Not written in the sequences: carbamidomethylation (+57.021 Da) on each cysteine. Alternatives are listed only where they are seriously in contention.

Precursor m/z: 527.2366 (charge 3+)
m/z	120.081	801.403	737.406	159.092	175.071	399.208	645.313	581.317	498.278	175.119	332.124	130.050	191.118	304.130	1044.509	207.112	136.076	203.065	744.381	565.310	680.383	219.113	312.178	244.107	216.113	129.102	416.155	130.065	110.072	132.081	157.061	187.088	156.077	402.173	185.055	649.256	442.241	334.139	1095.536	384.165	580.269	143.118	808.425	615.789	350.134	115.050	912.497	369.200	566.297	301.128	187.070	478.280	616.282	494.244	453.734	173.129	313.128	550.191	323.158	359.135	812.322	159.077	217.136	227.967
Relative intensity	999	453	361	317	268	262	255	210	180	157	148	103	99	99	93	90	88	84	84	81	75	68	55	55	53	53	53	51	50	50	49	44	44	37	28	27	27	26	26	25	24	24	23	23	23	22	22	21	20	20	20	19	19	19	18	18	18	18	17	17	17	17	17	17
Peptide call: DSFADGWGVM[Oxidation]VSHR, confident, 99%
Mods: oxidation on M10
Elemental formula: C68H98N20O22S
Precursor error: -0.4 ppm
Bonds covered: 12 of 13
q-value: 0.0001
Source protein: Enolase (BJF96_g7533, A0A2J8FR21)
Neutral mass: 1578.688 Da
Residues the ladder does not order: D1-S2
Ion assignments: 110.072 is imm(H), 120.081 is imm(F), 159.077 is int AD-CO, 159.092 is imm(W), 175.071 is a2, 175.119 is y1, 185.055 is b2-H2O, 187.070 is int AD, 191.118 is int FA-CO, 203.065 is b2, 216.113 is int GW-CO, 219.113 is int FA, 244.107 is int GW, 301.128 is int GWG, 304.130 is int GVM[Oxidation], 312.178 is y2, 323.158 is y5²⁺, 332.124 is b3-H2O, 334.139 is int FAD, 350.134 is b3, 359.135 is int DGW, 399.208 is y3, 416.155 is int DGWG, 494.244 is y8²⁺, 498.278 is y4, 580.269 is y10²⁺, 581.317 is y5-CH4SO, 615.789 is y11²⁺, 645.313 is y5, 680.383 is y6-CH4SO, 737.406 is y7-CH4SO, 744.381 is y6, 801.403 is y7, 1044.509 is y9, 1095.536 is y10-CH4SO

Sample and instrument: The analysed material came from Verticillium dahliae JR2. Conditions of this sample: strain: JR2; material: mycelium; medium: potato dextrose medium; time: 72 h growth; extract: GFP-Trap affinity pull-down. Proteins were subjected to digestion with trypsin. The instrument was Q Exactive HF. Note that fragments of known charge are reported as if singly charged.